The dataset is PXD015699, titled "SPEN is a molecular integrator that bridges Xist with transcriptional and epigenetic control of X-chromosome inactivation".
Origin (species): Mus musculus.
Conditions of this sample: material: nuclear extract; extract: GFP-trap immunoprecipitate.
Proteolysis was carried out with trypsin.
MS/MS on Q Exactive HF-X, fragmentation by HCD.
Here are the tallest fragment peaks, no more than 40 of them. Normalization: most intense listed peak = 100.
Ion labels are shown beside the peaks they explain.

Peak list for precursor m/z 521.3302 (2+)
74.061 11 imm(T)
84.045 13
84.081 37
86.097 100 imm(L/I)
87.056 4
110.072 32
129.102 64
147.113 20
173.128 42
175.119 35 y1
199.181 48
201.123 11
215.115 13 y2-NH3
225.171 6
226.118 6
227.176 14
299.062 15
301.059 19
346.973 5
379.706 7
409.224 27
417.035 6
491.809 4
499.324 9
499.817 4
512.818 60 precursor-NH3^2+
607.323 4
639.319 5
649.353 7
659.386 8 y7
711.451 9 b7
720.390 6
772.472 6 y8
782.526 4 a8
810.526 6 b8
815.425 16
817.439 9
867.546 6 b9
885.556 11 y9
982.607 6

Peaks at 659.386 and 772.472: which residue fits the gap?
A gap of 113.086 fits leucine or isoleucine (L/I), residue mass 113.084.

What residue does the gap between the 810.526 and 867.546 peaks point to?
The residue matching the gap of 57.020 is glycine (G), residue mass 57.021.

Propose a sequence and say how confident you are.
RLITGLGVGR
Confidence: very high, 99%

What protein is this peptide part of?
Myb-binding protein 1A (Mybbp1a, Q7TPV4), residues 74 to 83.